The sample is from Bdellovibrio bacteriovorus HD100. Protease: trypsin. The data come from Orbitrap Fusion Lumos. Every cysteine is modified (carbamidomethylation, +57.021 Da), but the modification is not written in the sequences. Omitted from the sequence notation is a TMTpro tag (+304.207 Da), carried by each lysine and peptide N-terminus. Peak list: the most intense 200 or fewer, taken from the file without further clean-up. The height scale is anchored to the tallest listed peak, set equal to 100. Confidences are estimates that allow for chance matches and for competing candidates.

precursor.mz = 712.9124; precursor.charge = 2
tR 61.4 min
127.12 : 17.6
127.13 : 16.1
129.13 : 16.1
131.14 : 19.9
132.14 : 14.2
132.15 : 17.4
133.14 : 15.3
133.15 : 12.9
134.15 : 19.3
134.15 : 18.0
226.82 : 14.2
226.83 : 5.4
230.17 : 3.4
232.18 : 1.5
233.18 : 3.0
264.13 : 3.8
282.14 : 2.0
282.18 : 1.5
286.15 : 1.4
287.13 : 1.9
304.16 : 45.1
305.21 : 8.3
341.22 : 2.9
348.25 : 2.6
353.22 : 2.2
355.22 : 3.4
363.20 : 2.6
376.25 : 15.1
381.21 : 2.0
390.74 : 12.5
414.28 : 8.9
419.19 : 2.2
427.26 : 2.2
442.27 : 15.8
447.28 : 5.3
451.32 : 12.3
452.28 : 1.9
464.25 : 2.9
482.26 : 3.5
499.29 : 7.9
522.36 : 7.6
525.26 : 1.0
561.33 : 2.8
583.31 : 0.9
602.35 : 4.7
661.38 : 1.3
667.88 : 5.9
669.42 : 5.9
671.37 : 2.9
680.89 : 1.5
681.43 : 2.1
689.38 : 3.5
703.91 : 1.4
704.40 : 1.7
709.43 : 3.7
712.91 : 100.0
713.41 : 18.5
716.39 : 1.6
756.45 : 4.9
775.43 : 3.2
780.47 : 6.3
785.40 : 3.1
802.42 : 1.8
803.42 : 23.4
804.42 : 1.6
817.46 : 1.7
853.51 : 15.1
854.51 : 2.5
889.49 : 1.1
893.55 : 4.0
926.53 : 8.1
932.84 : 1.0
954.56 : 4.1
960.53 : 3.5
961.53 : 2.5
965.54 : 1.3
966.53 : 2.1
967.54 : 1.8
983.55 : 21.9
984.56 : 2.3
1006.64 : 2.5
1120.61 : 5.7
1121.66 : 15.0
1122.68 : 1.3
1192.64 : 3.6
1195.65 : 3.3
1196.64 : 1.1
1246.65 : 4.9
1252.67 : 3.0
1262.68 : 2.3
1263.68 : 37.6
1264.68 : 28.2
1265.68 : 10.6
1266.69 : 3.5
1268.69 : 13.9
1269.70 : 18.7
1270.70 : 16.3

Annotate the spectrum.
304.16 → y2+ +ER
419.19 → y3+ +D
716.39 → y6+ +ALI
926.53 → y8+ +PL
983.55 → y9+ +G
442.27 → b1+ +H
499.29 → b2+ +G
709.43 → b4+ +PL
780.47 → b5+ +A
390.74 → b5++
893.55 → b6+ +L
447.28 → b6++
1006.64 → b7+ +I
1121.66 → b8+ +D
561.33 → b8++
286.15 → y2-H2O+
287.13 → y2-NH3+
965.54 → y9-H2O+
966.53 → y9-NH3+
414.28 → a1+
681.43 → a4+
703.91 → parent-H2O++
712.91 → parent++
282.18 → PLA internal
305.21 → whole tag
127.12 → tag reporter
127.13 → tag reporter
129.13 → tag reporter
131.14 → tag reporter
132.14 → tag reporter
132.15 → tag reporter
133.14 → tag reporter
133.15 → tag reporter
134.15 → tag reporter
134.15 → tag reporter
713.41 → parent++ isotope
984.56 → y9+ isotope

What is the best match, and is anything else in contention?
  HGPLALIDER [confident]

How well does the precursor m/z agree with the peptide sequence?
m/z (calc) = 712.9127; error = -0.4 ppm.

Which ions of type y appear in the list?
y2, y3, y6, y8 and y9.

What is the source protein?
Glutamine--fructose-6-phosphate aminotransferase [isomerizing] (glmS, Q6MHW0), residues 524 to 533.

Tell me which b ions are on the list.
b1, b2, b4, b5, b6, b7 and b8.